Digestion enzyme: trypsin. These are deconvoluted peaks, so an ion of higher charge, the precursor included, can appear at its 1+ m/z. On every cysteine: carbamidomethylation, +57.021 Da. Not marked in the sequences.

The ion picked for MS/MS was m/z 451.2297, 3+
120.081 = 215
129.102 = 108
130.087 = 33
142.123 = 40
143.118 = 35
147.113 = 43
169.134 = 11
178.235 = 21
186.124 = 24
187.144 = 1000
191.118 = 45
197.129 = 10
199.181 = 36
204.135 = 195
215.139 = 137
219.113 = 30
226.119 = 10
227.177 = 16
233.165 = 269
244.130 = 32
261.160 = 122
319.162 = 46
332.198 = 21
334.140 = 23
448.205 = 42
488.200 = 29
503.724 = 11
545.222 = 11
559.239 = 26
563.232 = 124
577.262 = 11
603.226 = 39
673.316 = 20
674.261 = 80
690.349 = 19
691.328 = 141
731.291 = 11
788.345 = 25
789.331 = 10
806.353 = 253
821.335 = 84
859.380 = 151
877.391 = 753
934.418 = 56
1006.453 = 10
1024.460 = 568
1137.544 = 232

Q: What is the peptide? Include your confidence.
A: TILFADKDEDGK 0.99

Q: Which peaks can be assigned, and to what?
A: 120.081 imm F | 129.102 y1-H2O | 130.087 y1-NH3 | 147.113 y1 | 186.124 y2-H2O | 187.144 a2 | 191.118 FA-CO internal | 197.129 b2-H2O | 199.181 IL-CO internal | 204.135 y2 | 215.139 b2 | 219.113 FA internal | 227.177 IL internal | 233.165 LF-CO internal | 244.130 DK internal | 261.160 LF internal | 319.162 y3 | 332.198 LFA internal | 334.140 FAD internal | 448.205 y4 | 488.200 DKDE internal | 503.724 y9-H2O++ | 545.222 y5-H2O | 563.232 y5 | 673.316 y6-H2O | 691.328 y6 | 788.345 y7-H2O | 789.331 y7-NH3 | 806.353 y7 | 859.380 y8-H2O | 877.391 y8 | 1006.453 y9-H2O | 1024.460 y9 | 1137.544 y10

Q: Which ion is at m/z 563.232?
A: Assignment for m/z 563.232: y5, i.e. the last 5 residues (DEDGK), charge 1+.

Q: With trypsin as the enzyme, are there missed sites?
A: Uncut after K7; total 1.

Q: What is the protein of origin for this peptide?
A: Calcineurin subunit B type 2 isoform X1 (LOC118267506, A0A9R0D2G2, Spodoptera frugiperda), residues 148 to 159; number of other genes with the same peptide: 2.